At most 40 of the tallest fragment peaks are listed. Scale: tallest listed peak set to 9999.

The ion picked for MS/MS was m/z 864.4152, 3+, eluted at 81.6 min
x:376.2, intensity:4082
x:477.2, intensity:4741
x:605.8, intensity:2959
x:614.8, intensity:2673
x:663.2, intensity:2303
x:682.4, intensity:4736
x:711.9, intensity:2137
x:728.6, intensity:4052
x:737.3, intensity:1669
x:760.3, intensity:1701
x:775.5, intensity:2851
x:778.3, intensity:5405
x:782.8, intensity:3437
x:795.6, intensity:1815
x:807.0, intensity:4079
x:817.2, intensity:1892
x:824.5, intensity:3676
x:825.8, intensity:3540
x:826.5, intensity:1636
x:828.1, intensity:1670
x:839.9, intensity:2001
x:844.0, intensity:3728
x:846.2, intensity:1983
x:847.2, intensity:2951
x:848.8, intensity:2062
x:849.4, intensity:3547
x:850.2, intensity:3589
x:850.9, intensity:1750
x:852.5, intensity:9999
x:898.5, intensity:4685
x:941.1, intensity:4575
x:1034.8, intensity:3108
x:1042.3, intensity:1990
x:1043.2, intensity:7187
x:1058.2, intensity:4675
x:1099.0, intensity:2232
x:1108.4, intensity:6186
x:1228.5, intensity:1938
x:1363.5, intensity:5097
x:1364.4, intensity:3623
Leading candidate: [TMT6plex]-QYANDN[Deamidated]GVDGVWTYDDATK[TMT6plex]
Confidence: weak
Other possibilities: [TMT6plex]-Q[Deamidated]YANDNGVDGVWTYDDATK[TMT6plex] (very weak); [TMT6plex]-QYAN[Deamidated]DNGVDGVWTYDDATK[TMT6plex] (very weak)
Taxon: Streptococcus sp. | Measured neutral mass: 2590.224 Da
Annotation, assuming the first: 376.2 (y1) | 477.2 (y2) | 663.2 (y4) | 778.3 (y5) | 941.1 (y6) | 1042.3 (y7) | 1228.5 (y8) | 614.8 (y8^2) | 828.1 (y13^2) | 1363.5 (b11) | 682.4 (b11^2) | 775.5 (b12^2) | 825.8 (b13^2) | 1058.2 (b17^2) | 1108.4 (b18^2) | 760.3 (y5-18) | 898.5 (b14-18^2) | 817.2 (b13-18^2 or b13-17^2) | 1364.4 (b11 M+1)

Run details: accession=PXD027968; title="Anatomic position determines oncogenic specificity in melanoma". The origin of the sample is Homo sapiens. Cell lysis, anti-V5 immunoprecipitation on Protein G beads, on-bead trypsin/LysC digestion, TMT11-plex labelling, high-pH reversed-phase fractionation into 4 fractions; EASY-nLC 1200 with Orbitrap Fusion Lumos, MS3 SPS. The sample: strain: WM3918; material: melanoma cells; genotype: CRKL overexpression; extract: anti-V5 immunoprecipitation; multiplexed groups: V5-tagged CRKL bait (6 replicates) and untagged CRKL control (5 replicates). The proteins were cleaved with trypsin. Instrument: Orbitrap Fusion Lumos; fragmentation: CID. Fragment m/z values are accurate only to about 0.5.